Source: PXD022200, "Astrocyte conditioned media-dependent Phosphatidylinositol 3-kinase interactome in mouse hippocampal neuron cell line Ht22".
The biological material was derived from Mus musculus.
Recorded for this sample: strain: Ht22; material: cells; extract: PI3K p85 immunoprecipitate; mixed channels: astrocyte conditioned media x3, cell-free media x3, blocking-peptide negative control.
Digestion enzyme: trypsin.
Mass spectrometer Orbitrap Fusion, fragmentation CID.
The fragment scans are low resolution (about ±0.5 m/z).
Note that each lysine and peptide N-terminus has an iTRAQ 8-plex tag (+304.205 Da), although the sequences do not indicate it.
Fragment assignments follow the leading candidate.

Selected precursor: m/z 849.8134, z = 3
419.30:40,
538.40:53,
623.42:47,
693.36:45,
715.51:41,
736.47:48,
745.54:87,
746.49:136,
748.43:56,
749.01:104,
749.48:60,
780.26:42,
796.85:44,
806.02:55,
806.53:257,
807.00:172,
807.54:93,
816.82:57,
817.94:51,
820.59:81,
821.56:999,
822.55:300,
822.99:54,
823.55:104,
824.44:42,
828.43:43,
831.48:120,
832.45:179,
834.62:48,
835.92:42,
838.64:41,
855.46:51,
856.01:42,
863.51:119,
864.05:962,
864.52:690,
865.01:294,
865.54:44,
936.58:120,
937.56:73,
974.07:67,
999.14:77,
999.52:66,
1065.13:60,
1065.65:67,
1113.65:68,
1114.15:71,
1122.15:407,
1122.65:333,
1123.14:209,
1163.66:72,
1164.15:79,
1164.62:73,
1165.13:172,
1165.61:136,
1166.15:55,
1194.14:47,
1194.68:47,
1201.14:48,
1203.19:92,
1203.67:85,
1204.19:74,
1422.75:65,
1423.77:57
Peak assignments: 538.40: y2, 821.56: y5, 936.58: y6, 1065.13: y14 2+, 419.30: b1, 623.42: b3, 736.47: b4, 864.52: b5, 749.01: b8 2+, 806.53: b9 2+, 864.05: b10 2+, 822.55: y5 iso1, 937.56: y6 iso1
Rank 1: NGFIQSLKDDPSVSK
Confidence in the match: firm
PTMs: only the fixed ones
Formula: C92[13C]21H187N28[15N]3O34
Explained intensity: 44%
Backbone bonds with an ion: 8 of 14
Protein match: Immunoglobulin G-binding protein A (spa, P38507)
Position in protein: 297-311